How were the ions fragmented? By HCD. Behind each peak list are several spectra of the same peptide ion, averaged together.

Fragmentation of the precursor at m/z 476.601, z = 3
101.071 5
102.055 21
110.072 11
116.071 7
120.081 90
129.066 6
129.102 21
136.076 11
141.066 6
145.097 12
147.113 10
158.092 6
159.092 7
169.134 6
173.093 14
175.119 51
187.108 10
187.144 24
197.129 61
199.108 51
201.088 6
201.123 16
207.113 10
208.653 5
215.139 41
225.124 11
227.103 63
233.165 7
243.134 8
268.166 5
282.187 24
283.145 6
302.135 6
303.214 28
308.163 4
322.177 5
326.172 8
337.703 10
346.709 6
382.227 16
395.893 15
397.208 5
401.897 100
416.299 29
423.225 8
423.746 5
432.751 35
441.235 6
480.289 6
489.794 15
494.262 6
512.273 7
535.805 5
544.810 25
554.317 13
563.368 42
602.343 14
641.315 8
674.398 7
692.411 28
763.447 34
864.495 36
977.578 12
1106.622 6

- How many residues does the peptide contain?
  12 residues in total.

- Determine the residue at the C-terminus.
  Arginine [R].

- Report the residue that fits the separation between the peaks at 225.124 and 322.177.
  Peak-to-peak difference 97.053; matches proline (P), residue mass 97.053.

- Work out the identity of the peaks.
  - 401.90: y_10+++
- 120.08: immonium F
- 227.10: int. PE
- 197.13: a_2
- 199.11: int. PE-CO
- 175.12: y_1
- 563.37: y_4
- 215.14: int. LT
- 864.50: y_7
- 432.75: y_7++
- 763.45: y_6
- 416.30: y_3
- 692.41: y_5
- 303.21: y_2
- 544.81: y_9-H2O++
- 187.14: int. LT-CO
- 282.19: y_4++
- 102.06: immonium E
- 382.23: y_6++
- 602.34: y_10++
- 173.09: int. TA
- 145.10: int. TA-CO
- 977.58: y_8
- 225.12: b_2
- 207.11: b_2-H2O
- 337.70: y_5-H2O++
- 243.13: int. EL
- 641.32: int. PELTAE
- 512.27: int. PELTA
- 674.40: y_5-H2O
- 346.71: y_5++
- 441.24: int. PELT
- 201.09: int. AE
- 158.09: y_1-NH3
- 302.14: int. TAE
- 480.29: y_8-H2O++
- 1106.62: y_9
- 322.18: b_3
- 423.75: y_7-H2O++
- 208.65: y_3++

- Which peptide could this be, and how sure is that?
  E[Glu->pyro-Glu]LPELTAEFIKR, probability 99%